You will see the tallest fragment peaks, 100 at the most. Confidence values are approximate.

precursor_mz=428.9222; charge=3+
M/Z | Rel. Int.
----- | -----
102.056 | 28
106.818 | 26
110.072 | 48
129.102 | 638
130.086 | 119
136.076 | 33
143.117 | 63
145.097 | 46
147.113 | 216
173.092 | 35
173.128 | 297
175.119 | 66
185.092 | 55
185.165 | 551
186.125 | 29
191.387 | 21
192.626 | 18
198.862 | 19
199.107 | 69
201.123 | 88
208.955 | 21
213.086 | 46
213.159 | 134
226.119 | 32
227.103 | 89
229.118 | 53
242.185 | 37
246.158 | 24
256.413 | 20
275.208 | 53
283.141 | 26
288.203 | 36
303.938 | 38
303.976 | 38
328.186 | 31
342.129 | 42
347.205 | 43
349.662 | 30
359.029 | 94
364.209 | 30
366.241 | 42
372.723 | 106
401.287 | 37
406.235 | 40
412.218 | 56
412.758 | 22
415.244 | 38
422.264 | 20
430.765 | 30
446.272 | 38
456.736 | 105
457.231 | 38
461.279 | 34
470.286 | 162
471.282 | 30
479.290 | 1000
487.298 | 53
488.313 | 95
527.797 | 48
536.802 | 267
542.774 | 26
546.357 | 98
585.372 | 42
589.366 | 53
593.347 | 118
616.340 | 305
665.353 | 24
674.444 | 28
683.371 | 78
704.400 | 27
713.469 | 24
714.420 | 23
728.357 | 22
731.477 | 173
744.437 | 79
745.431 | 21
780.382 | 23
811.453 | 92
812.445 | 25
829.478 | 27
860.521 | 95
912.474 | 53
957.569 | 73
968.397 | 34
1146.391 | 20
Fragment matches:
102.056	E immonium
129.102	y1-H2O
130.086	y1-NH3
147.113	y1
185.092	internal DP-CO
185.165	a2
186.125	internal GK
199.107	internal PE-CO
201.123	internal LD-CO
213.086	internal DP
213.159	b2
227.103	internal PE
229.118	internal LD
242.185	internal IK
275.208	y2
328.186	b3
342.129	internal DPE
366.241	y7++
412.218	internal PEGK
430.765	y8++
470.286	y9-H2O++
479.290	y9++
527.797	y10-H2O++
536.802	y10++
546.357	y5
593.347	y11++
713.469	y7-H2O
731.477	y7
860.521	y8
957.569	y9
Sequence: VLDPEGKGTIKK
Confidence: almost certain, 99%
Modified residues: none; Matched intensity: 62%; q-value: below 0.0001; Neutral mass: 1283.745 Da; Stretches of unproven order: G6-K7, G8-I10

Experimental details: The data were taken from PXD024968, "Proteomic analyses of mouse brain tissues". The origin of the sample is Mus musculus. Tissue proteins run briefly into an SDS-PAGE gel, single band excised, trypsin digested; label-free shotgun LC-MS/MS on a Q Exactive HF; Mascot search against mouse SwissProt. Digestion of the proteins employed trypsin. Run on Q Exactive HF, fragmented with HCD.